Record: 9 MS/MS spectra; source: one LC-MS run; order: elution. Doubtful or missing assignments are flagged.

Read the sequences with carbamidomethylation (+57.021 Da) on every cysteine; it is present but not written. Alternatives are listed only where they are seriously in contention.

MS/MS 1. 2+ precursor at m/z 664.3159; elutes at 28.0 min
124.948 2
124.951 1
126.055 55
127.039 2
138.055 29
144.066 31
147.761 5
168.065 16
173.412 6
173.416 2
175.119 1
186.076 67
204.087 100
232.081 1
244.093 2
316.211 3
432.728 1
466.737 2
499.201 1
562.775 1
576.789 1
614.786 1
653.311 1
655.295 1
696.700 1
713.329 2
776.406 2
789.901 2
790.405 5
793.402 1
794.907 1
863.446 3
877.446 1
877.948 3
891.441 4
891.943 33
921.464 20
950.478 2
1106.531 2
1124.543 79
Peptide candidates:
- SS(hexnac)SPLSST(hexnac)R (10%)
- SS(hexnac)SPLS(hexnac)STR (10%)
- SS(hexnac)SPLSS(hexnac)TR (10%)
These differ only in where the modification sits.
Fragment assignments under the best match:
175.119 y1
653.311 y4
863.446 y6
950.478 y7
466.737 y7-H2O^2

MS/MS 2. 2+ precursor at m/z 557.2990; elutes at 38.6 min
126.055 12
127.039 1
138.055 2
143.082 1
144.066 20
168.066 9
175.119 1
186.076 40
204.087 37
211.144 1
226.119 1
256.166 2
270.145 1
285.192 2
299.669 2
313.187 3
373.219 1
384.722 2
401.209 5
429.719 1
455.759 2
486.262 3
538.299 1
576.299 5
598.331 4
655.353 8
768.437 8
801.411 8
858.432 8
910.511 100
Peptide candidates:
- AALGPQPT(hexnac)R (40%)
Fragment assignments:
175.119 y1
576.299 y3
801.411 y5
401.209 y5^2
858.432 y6
429.719 y6^2
486.262 y7^2
143.082 b2
256.166 b3
313.187 b4
538.299 b6
285.192 a4

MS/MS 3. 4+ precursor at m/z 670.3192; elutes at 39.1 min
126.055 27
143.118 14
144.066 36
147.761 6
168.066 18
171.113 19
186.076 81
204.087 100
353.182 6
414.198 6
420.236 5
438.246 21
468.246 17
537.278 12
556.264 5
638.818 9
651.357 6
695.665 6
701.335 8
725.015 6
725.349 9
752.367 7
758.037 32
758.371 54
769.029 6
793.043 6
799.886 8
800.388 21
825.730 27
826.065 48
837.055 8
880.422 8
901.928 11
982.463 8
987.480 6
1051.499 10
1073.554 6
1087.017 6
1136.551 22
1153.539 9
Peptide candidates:
- VAENVADKN(hexnac)EEPSS(hexnac)NHIPHGK (10%)
- VAENVADKN(hexnac)EEPS(hexnac)SNHIPHGK (10%)
- VAENVADKN(hexnac)EEPSSN(hexnac)HIPHGK (5%)
These differ only in where the modification sits.
Fragment assignments under the best match:
438.246 y4
638.818 y10^2
171.113 b2
414.198 b4
420.236 y4-H2O
143.118 a2

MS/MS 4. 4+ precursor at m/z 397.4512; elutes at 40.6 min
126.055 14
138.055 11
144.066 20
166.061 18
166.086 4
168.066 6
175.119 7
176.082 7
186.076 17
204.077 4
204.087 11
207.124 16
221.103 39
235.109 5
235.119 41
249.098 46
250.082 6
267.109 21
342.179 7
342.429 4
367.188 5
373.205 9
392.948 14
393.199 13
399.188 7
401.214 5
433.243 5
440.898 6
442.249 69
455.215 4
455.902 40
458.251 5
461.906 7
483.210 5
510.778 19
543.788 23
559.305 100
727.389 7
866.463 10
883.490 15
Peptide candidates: unidentified

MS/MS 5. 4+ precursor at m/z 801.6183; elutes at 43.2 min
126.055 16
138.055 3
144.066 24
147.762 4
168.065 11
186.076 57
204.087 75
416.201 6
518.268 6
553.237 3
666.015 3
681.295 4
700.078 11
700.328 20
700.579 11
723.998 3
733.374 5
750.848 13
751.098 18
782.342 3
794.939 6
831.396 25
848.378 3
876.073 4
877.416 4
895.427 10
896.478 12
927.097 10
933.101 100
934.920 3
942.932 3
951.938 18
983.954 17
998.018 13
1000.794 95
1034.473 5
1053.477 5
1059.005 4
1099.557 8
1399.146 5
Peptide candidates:
- TAEGGHQTIPGHEQDHT(hexnac)AVPT(hexnac)DQTGGR (35%)
Fragment assignments:
518.268 y5
1034.473 y8
553.237 b6
681.295 b7
782.342 b8
895.427 b9
848.378 b16^2
723.998 b19^3
877.416 b9-H2O

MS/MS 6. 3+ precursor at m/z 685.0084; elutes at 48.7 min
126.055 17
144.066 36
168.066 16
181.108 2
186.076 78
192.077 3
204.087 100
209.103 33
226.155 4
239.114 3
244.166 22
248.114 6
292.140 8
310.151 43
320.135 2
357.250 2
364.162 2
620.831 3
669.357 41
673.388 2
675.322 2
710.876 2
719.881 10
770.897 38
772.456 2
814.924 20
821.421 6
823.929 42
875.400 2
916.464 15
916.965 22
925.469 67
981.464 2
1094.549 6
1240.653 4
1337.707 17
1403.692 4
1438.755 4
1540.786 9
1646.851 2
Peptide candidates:
- AHTPPGNAEVT(hexnac)T(hexnac)NIPK (20%)
- AHTPPGNAEVTT(hexnac)N(hexnac)IPK (10%)
- AHTPPGNAEVT(hexnac)TN(hexnac)IPK (10%)
These differ only in where the modification sits.
Fragment assignments under the best match:
244.166 y2
357.250 y3
209.103 b2
310.151 b3
675.322 b7
875.400 b9
226.155 y2-H2O
292.140 b3-H2O
181.108 a2

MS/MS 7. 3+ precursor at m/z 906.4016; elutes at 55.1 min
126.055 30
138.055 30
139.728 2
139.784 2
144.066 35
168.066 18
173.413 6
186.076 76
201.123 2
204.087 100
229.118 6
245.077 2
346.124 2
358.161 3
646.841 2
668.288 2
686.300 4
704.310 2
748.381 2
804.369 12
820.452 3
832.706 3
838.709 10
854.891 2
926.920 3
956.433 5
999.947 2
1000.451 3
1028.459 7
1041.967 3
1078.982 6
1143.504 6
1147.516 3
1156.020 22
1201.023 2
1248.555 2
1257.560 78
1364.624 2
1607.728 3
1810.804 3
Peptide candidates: no peptide assigned

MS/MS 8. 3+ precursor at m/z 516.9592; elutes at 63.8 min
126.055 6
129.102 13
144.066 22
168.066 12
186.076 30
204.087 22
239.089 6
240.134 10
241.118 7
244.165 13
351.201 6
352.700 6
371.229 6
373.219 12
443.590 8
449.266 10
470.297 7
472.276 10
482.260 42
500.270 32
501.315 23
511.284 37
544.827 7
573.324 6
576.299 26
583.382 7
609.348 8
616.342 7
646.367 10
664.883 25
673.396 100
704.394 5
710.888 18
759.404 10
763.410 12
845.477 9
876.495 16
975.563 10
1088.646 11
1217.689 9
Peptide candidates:
- KEIVLFDKPT(hexnac)R (80%)
Fragment assignments:
576.299 y3
704.394 y4
352.700 y4^2
646.367 y9^2
710.888 y10^2
371.229 b3
470.297 b4
583.382 b5
845.477 b7
240.134 b2-H2O
241.118 b2-NH3
511.284 parent-NH3^3

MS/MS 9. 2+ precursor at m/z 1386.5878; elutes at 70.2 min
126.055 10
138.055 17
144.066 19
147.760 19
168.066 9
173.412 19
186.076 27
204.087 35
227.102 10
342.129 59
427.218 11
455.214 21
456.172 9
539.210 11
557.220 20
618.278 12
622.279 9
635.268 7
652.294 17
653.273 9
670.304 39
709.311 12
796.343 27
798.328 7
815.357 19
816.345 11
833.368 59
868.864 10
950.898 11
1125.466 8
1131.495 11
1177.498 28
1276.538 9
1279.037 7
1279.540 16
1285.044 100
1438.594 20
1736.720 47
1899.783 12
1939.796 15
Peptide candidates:
- TNPEDIYPS(hexnac)NPTDDDVSSGSSSER (20%)
- TNPEDIYPSN(hexnac)PTDDDVSSGSSSER (15%)
These differ only in where the modification sits.
Fragment assignments under the best match:
622.279 y6
709.311 y7
796.343 y8
1125.466 y11
1438.594 y14
1939.796 y17
1279.037 y22^2
557.220 b5
670.304 b6
833.368 b7
539.210 b5-H2O
652.294 b6-H2O
653.273 b6-NH3
815.357 b7-H2O
816.345 b7-NH3
342.129 internal PED
455.214 internal PEDI
456.172 internal NPED
618.278 internal PEDIY
1279.540 y22^2 13C

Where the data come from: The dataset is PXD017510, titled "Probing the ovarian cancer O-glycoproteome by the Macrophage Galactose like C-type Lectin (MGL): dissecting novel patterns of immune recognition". Sample origin: Homo sapiens. Conditions of this sample: strain: SKOV-3; material: total cell lysate; genotype: COSMC knockout (SimpleCell); medium: McCoy's 5a with 10% fetal calf serum; health: ovarian cancer; extract: VVA lectin weak affinity chromatography Tn-glycopeptide enrichment. Digestion was done with trypsin. Fragmentation: HCD; instrument: Orbitrap Fusion.